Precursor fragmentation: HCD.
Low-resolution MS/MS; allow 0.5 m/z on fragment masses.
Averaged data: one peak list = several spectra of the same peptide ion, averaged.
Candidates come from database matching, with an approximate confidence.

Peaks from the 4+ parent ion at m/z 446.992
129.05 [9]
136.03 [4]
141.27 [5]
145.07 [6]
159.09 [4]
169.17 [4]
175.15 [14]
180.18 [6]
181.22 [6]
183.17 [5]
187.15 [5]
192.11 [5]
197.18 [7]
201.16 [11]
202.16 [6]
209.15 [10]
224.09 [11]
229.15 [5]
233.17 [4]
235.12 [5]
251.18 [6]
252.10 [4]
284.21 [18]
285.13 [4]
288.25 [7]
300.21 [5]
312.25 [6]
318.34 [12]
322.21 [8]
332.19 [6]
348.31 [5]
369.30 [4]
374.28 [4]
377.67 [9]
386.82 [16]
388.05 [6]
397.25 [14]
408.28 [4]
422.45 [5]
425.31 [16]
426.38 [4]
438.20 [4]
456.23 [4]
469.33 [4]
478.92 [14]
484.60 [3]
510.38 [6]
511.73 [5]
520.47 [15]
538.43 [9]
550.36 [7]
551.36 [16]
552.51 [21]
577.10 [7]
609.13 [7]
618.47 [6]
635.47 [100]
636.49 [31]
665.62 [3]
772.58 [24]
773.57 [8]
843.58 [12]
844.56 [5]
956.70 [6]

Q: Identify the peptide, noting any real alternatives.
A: DGPGELLM(+15.99)LAHPLHLR (0.99)

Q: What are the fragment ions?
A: 635.47 y5, 636.49 y5 isotope, 772.58 y6, 552.51 y9(2+), 386.82 y6(2+), 551.36 b6-H2O, 425.31 y3, 520.47 y4-H2O, 478.92 y8(2+), 175.15 y1, 318.34 y5(2+), 843.58 y7, 538.43 y4, 773.57 y6 isotope, 288.25 y2, 618.47 y5-NH3, 956.70 y8, 844.56 y7 isotope, 456.23 b5, 426.38 y3 isotope, 408.28 y3-NH3, 438.20 b5-H2O, 665.62 y11(2+)

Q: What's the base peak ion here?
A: The peak at m/z 635.47 belongs to y5, i.e. the last 5 residues (PLHLR), charge 1+.

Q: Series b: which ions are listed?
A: b5.

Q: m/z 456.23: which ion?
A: m/z 456.23 represents b5, namely the first 5 residues (DGPGE), charge 1+.